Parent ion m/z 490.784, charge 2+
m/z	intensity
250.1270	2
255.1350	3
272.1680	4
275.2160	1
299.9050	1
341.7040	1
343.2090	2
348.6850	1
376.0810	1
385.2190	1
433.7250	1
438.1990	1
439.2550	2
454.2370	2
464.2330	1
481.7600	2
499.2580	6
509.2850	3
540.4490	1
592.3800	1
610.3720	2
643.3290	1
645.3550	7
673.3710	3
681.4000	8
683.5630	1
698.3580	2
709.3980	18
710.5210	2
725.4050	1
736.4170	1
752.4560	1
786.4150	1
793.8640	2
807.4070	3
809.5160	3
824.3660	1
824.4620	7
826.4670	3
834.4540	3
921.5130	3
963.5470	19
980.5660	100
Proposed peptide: RDVQPLPR
Confidence: high
Modifications: none
Calculated mass: 979.5563 Da
Matched intensity: 64%
Bonds covered: 4 of 7
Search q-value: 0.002
Source protein: Ankyrin repeat domain-containing protein SOWAHC (SOWAHC, Q53LP3)
Species: Homo sapiens
Assignments: 272.17 (y2), 343.21 (a3), 499.26 (b4), 610.37 (y5), 681.40 (a6), 709.40 (b6), 824.46 (y7), 980.57 (precursor)

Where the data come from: The sample comes from Homo sapiens. Proteins were subjected to digestion with trypsin. Instrument used: timsTOF Pro 2.